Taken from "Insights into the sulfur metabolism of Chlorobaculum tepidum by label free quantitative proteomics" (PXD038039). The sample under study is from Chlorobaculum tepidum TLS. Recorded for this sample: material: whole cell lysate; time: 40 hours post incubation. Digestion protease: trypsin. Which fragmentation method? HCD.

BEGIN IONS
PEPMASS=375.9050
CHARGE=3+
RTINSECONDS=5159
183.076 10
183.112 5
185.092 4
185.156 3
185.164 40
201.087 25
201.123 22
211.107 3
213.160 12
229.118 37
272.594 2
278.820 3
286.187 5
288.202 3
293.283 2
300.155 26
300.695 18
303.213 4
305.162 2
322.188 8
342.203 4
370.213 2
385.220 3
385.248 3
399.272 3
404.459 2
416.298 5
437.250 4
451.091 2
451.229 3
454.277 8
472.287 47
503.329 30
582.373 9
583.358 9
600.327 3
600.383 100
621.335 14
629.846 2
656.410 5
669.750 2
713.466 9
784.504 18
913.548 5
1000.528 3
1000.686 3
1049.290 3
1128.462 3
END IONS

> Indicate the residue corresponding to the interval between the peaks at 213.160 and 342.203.
A residue mass of 129.043, that of glutamate (E), matches the observed gap of 129.043.

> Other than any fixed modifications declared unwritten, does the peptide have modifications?
Modifications to report: none.

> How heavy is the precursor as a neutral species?
Result 1124.693 Da; calc: (m/z − 1.00728) × 3.

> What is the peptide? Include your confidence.
  IVEALPSIRK (high)

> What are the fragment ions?
303.21	y2
416.30	y3
503.33	y4
600.38	y5
300.70	y5(2+)
713.47	y6
784.50	y7
913.55	y8
213.16	b2
342.20	b3
286.19	y2-17
399.27	y3-17
582.37	y5-18
583.36	y5-17
185.16	a2
183.08	internal EA-18
183.11	internal SI-18
185.09	internal PS
201.09	internal EA
201.12	internal SI
211.11	internal VE-18
229.12	internal VE
300.16	internal VEA
454.28	internal PSIR

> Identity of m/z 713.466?
That peak, m/z 713.466, is y6: the last 6 residues (LPSIRK), charge 1+.

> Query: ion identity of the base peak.
Ion y5 is the peak at m/z 600.383: the last 5 residues (PSIRK), charge 1+.

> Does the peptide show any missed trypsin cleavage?
n = 1; after R9.

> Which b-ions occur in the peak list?
b2 and b3.